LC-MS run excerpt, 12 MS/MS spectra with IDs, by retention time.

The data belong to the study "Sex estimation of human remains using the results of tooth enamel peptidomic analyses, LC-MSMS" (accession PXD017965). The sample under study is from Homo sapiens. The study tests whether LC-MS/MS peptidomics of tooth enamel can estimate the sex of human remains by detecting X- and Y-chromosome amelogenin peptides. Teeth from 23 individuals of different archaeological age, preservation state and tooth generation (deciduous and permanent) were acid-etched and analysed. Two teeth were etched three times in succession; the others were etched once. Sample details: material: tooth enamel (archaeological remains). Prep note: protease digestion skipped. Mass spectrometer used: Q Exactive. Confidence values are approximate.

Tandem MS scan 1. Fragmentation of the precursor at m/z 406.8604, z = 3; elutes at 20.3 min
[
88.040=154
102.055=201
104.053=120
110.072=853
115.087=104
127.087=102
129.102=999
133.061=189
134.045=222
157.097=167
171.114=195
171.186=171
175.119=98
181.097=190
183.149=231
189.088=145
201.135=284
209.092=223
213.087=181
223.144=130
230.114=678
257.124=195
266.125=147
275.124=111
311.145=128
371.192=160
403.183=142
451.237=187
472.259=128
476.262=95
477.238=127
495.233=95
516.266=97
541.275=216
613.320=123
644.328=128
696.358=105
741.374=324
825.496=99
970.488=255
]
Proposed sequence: M(ox)TPIQHHQPN
Match confidence: high, 90%
Modified residues: oxidation on M1
Calculated mass: 1217.5611 Da
Precursor mass error: -1.5 ppm
Explained intensity: 39%
Protein match: Amelogenin, X isoform (AMELX, Q99217)
Protein's organism: Homo sapiens
Order not fixed by the main ion series: M1-T2, P3-H6, H7-Q8
Peaks accounted for: 133.06 (y1), 230.11 (y2), 495.23 (y4), 970.49 (y8), 213.09 (y2-NH3), 477.24 (y8-NH3++), 403.18 (internal-QHH), 476.26 (internal-PIQH), 516.27 (internal-IQHH), 613.32 (internal-PIQHH), 741.37 (internal-PIQHHQ), 104.05 (M immonium), 110.07 (H immonium)

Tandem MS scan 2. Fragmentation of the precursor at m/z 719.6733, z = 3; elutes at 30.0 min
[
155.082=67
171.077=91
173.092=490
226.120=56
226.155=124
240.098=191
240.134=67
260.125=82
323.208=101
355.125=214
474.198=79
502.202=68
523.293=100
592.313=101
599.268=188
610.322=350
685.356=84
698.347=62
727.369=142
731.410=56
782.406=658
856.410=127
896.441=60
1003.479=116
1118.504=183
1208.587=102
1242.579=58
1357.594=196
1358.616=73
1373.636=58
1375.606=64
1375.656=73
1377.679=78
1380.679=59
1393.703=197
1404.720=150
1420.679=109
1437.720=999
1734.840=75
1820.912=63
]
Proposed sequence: EQDFEKPKEEDPPKAESPG
Match confidence: high, 90%
Modified residues: none
Calculated mass: 2155.9910 Da
Precursor mass error: +3.3 ppm
Explained intensity: 44%
Protein match: Enamelin (ENAM, Q9NRM1)
Protein's organism: Homo sapiens
Order not fixed by the main ion series: E1-K6, P7-D11, P13-E16, P18-G19
Peaks accounted for: 173.09 (y2), 260.13 (y3), 685.36 (y7), 782.41 (y8), 1380.68 (y13), 1375.61 (b11), 155.08 (y2-H2O), 240.10 (b2-H2O), 355.13 (b3-H2O), 1357.59 (b11-H2O), 323.21 (internal-PPK), 599.27 (internal-PKEED), 610.32 (internal-PPKAES)

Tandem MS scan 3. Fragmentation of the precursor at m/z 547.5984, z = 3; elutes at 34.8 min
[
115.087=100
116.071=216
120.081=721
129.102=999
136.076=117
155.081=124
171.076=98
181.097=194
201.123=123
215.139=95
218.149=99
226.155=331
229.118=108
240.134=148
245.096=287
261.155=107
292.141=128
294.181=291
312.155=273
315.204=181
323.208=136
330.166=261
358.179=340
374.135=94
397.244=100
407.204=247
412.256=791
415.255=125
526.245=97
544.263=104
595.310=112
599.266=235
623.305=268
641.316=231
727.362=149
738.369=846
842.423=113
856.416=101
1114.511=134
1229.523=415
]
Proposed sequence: (pyro)-QDFEKPKEEDPPKA
Match confidence: high, 90%
Modified residues: cyclisation to pyroglutamate on the N-terminus
Calculated mass: 1639.7730 Da
Precursor mass error: +0.2 ppm
Explained intensity: 31%
Protein match: Enamelin (ENAM, Q9NRM1)
Protein's organism: Homo sapiens
Order not fixed by the main ion series: Q1-F3, E4-K7, K13-A14
Peaks accounted for: 218.15 (y2), 315.20 (y3), 412.26 (y4), 374.14 (b3), 856.42 (b7), 1114.51 (b9), 1229.52 (b10), 201.12 (y2-NH3), 323.21 (internal-PPK), 599.27 (internal-PKEED), 120.08 (F immonium)

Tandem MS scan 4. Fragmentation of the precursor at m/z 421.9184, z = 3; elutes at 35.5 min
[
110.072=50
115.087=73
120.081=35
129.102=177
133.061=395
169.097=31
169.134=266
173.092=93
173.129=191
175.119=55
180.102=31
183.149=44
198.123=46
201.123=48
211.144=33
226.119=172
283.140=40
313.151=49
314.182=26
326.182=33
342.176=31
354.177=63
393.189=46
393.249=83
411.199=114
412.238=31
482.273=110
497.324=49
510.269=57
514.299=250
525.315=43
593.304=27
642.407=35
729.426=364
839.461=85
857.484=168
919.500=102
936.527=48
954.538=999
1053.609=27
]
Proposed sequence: IPVPQSKPLER
Match confidence: very high, 99%
Modified residues: none
Calculated mass: 1262.7347 Da
Precursor mass error: -1.0 ppm
Explained intensity: 49%
Protein match: Dentin sialophosphoprotein (DSPP, Q9NZW4)
Protein's organism: Homo sapiens
Order not fixed by the main ion series: I1-P2, S6-K7, P8-E10
Peaks accounted for: 175.12 (y1), 514.30 (y4), 729.43 (y6), 857.48 (y7), 954.54 (y8), 1053.61 (y9), 211.14 (b2), 936.53 (y8-H2O), 183.15 (a2), 198.12 (internal-PQ-CO), 226.12 (internal-PQ), 313.15 (internal-PQS)

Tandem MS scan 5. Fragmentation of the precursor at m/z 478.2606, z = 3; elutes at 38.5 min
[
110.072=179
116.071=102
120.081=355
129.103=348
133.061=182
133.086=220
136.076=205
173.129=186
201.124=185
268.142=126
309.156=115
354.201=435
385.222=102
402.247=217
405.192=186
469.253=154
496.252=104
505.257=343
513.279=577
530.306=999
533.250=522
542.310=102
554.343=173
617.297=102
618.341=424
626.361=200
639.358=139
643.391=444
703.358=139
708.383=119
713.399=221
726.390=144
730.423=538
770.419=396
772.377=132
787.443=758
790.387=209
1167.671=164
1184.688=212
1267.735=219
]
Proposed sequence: TM(ox)RQLGSLQRLN
Match confidence: very high, 99%
Modified residues: oxidation on M2
Calculated mass: 1431.7616 Da
Precursor mass error: -1.2 ppm
Explained intensity: 69%
Protein match: Ameloblastin (AMBN, Q9NP70)
Protein's organism: Homo sapiens
Order not fixed by the main ion series: T1-M2, R10-L11
Peaks accounted for: 133.06 (y1), 402.25 (y3), 530.31 (y4), 643.39 (y5), 730.42 (y6), 787.44 (y7), 1184.69 (y10), 405.19 (b3), 533.25 (b4), 703.36 (b6), 790.39 (b7), 385.22 (y3-NH3), 513.28 (y4-NH3), 626.36 (y5-NH3), 713.40 (y6-NH3), 770.42 (y7-NH3), 1167.67 (y10-NH3), 469.25 (b4-CH4SO), 639.36 (b6-CH4SO), 726.39 (b7-CH4SO), 772.38 (b7-H2O), 505.26 (a4), 173.13 (internal-SL-CO), 201.12 (internal-SL)

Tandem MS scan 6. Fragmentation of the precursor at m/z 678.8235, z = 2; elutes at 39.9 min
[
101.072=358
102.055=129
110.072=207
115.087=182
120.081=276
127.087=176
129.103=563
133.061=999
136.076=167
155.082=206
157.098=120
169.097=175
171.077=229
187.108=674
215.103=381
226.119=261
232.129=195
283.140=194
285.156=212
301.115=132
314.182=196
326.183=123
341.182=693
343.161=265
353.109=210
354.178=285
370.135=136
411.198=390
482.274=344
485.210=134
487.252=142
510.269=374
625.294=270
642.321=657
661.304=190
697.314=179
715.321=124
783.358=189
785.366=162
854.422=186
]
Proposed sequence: DVQDGSLPAGGAGVN
Match confidence: high, 90%
Modified residues: none
Calculated mass: 1355.6317 Da
Precursor mass error: +0.5 ppm
Explained intensity: 50%
Protein match: Amelotin (AMTN, Q6UX39)
Protein's organism: Homo sapiens
Order not fixed by the main ion series: D1-V2, D4-L7, P8-G13
Peaks accounted for: 133.06 (y1), 232.13 (y2), 642.32 (y8), 215.10 (b2), 343.16 (b3), 715.32 (b7), 625.29 (y8-NH3), 697.31 (b7-H2O), 187.11 (a2), 226.12 (internal-PAG), 283.14 (internal-PAGG), 285.16 (internal-GAGV), 301.12 (internal-QDG), 354.18 (internal-PAGGA), 411.20 (internal-PAGGAG), 101.07 (Q immonium)

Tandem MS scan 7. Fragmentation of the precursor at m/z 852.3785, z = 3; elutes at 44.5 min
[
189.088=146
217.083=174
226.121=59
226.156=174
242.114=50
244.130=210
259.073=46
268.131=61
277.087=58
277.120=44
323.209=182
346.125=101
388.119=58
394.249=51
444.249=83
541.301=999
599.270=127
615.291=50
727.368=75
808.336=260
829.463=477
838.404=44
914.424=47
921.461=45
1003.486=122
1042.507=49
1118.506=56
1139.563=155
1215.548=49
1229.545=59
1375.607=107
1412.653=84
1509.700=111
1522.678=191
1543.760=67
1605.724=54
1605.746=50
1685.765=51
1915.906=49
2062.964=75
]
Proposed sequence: SEEM(ox)FEQDFEKPKEEDPPKAE
Match confidence: very high, 99%
Modified residues: oxidation on M4
Calculated mass: 2554.1057 Da
Precursor mass error: +3.1 ppm
Explained intensity: 47%
Protein match: Enamelin (ENAM, Q9NRM1)
Protein's organism: Homo sapiens
Order not fixed by the main ion series: S1-E2, E6-D8, F9-K11, E14-D16, P18-E21
Peaks accounted for: 444.25 (y4), 541.30 (y5), 914.42 (y8), 1042.51 (y9), 1139.56 (y10), 1543.76 (y13), 1915.91 (y16), 2062.96 (y17), 217.08 (b2), 346.13 (b3), 189.09 (a2), 323.21 (internal-PPK), 394.25 (internal-PPKA), 599.27 (internal-PKEED)

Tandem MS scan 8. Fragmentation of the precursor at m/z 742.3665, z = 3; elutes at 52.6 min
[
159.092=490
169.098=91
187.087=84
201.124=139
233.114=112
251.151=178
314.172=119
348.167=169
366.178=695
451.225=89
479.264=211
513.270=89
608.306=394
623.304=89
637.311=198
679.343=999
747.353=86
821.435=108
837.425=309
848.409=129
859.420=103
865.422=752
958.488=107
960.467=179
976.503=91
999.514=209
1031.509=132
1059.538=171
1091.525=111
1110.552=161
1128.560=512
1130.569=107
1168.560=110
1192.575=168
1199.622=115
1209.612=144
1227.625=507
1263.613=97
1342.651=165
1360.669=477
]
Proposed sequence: DLHLEAWPATDKTKQEEVD
Match confidence: very high, 99%
Modified residues: none
Calculated mass: 2224.0648 Da
Precursor mass error: +5.8 ppm
Explained intensity: 68%
Protein match: Amelogenin, Y isoform (AMELY, Q99218)
Protein's organism: Homo sapiens
Order not fixed by the main ion series: D1-H3, K14-E17, V18-D19
Peaks accounted for: 233.11 (y2), 747.35 (y6), 848.41 (y7), 976.50 (y8), 1091.53 (y9), 1192.58 (y10), 1263.61 (y11), 1360.67 (y12), 366.18 (b3), 479.26 (b4), 608.31 (b5), 679.34 (b6), 865.42 (b7), 958.49 (y8-H2O), 623.30 (y11-H2O++), 1342.65 (y12-H2O), 348.17 (b3-H2O), 201.12 (a2), 837.43 (a7), 169.10 (internal-PA), 251.15 (internal-LH), 314.17 (internal-LEA), 513.27 (internal-PATDK), 159.09 (W immonium)

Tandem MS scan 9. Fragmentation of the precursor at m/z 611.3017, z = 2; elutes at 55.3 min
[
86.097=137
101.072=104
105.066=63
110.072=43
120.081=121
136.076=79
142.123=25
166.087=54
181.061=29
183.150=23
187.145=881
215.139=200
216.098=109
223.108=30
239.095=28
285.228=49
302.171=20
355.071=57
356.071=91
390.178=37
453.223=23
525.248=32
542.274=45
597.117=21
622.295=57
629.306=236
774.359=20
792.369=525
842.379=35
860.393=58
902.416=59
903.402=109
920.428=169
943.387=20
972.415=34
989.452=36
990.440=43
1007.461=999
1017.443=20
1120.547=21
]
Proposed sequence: TLSQYSRYGF
Match confidence: very high, 99%
Modified residues: none
Calculated mass: 1220.5826 Da
Precursor mass error: +5.1 ppm
Explained intensity: 85%
Protein match: Ameloblastin (AMBN, Q9NP70)
Protein's organism: Homo sapiens
Order not fixed by the main ion series: R7-Y8
Peaks accounted for: 166.09 (y1), 223.11 (y2), 542.27 (y4), 629.31 (y5), 792.37 (y6), 920.43 (y7), 1007.46 (y8), 1120.55 (y9), 215.14 (b2), 302.17 (b3), 525.25 (y4-NH3), 774.36 (y6-H2O), 902.42 (y7-H2O), 903.40 (y7-NH3), 989.45 (y8-H2O), 990.44 (y8-NH3), 187.15 (a2), 216.10 (internal-SQ), 86.10 (L/I immonium), 101.07 (Q immonium), 120.08 (F immonium), 136.08 (Y immonium)

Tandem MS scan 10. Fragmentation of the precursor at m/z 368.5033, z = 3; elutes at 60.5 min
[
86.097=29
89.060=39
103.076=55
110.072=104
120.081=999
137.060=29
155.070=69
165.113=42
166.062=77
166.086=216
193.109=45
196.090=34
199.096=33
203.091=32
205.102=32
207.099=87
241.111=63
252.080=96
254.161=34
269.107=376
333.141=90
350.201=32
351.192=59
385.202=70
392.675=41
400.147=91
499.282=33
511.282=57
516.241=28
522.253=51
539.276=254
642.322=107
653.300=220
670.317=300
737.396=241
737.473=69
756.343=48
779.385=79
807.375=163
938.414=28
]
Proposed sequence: MHMPRMPGF
Match confidence: very high, 99%
Modified residues: none
Calculated mass: 1102.4874 Da
Precursor mass error: +0.6 ppm
Explained intensity: 55%
Protein match: Enamelin (ENAM, Q9NRM1)
Protein's organism: Homo sapiens
Order not fixed by the main ion series: M1-H2, P4-R5, P7-G8
Peaks accounted for: 166.09 (y1), 269.11 (b2), 400.15 (b3), 653.30 (b5), 392.68 (b6++), 938.41 (b8), 241.11 (a2), 254.16 (internal-PR), 385.20 (internal-MPR), 516.24 (internal-MPRM), 539.28 (internal-PRMPG), 110.07 (H immonium), 120.08 (F immonium)

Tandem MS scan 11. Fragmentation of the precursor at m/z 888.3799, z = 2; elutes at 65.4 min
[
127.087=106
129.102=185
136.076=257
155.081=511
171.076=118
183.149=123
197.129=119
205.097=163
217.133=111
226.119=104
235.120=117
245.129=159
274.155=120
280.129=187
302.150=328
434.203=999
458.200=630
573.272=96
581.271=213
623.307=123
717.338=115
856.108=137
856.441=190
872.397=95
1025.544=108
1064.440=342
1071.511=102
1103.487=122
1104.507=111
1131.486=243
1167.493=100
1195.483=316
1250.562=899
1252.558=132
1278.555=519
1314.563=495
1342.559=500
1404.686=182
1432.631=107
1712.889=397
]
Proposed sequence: GREDPM(ox)AYGAMFPGFGG
Match confidence: high, 85%
Modified residues: oxidation on M6
Calculated mass: 1774.7443 Da
Precursor mass error: +0.5 ppm
Explained intensity: 52%
Protein match: Ameloblastin (AMBN, Q9NP70)
Protein's organism: Homo sapiens
Order not fixed by the main ion series: G1-D4, P5-A10, P13-G14, F15-G17
Peaks accounted for: 280.13 (y3), 434.20 (y5), 581.27 (y6), 458.20 (b4), 1064.44 (b10), 1195.48 (b11), 1342.56 (b12), 1131.49 (b11-CH4SO), 1278.56 (b12-CH4SO), 1432.63 (b14-CH4SO), 1167.49 (a11), 1314.56 (a12), 302.15 (internal-FPG), 136.08 (Y immonium)

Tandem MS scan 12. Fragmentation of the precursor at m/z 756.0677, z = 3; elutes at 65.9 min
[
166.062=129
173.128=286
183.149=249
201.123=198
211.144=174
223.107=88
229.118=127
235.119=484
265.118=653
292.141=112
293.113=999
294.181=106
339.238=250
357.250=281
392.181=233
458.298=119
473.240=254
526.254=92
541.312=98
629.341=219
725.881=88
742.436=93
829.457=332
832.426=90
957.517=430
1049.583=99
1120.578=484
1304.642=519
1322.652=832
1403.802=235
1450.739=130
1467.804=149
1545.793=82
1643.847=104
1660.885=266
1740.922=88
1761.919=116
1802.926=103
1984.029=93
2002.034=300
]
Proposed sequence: PHPGHPGYINFSYEVLTPLK
Match confidence: high, 90%
Modified residues: none
Calculated mass: 2265.1582 Da
Precursor mass error: +10.2 ppm
Explained intensity: 14%
Protein match: Amelogenin, X isoform (AMELX, Q99217)
Protein's organism: Homo sapiens
Order not fixed by the main ion series: P1-H2, P3-H5, P6-F11, S12-L16, P18-K20
Peaks accounted for: 357.25 (y3), 458.30 (y4), 1049.58 (y9), 1740.92 (y15), 235.12 (b2), 526.25 (b5), 339.24 (y3-H2O)